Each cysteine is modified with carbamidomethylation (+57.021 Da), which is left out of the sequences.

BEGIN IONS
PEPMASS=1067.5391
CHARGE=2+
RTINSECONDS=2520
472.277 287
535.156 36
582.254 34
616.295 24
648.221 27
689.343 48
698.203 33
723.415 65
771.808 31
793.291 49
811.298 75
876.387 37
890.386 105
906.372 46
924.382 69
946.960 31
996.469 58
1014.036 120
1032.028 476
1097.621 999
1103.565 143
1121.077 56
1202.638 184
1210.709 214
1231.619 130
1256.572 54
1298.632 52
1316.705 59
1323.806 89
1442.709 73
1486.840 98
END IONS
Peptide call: ISCDGDYLLPVIVGDAAVEK (0.90)
Molecular formula: C94H152N22O32S
Error: -1.3 ppm
Cleavages seen: 5 of 19
Stretches of unproven order: I1-D6, P10-V13, G14-K20
Assignments: 689.343 (y7), 1097.621 (y11), 1210.709 (y12), 1323.806 (y13), 1486.840 (y14), 648.221 (b6), 811.298 (b7), 924.382 (b8), 793.291 (b7-H2O), 906.372 (b8-H2O)

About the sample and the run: Source species: Arabidopsis thaliana. Proteolysis was carried out with trypsin. The mass spectrometer used for acquisition was Q Exactive.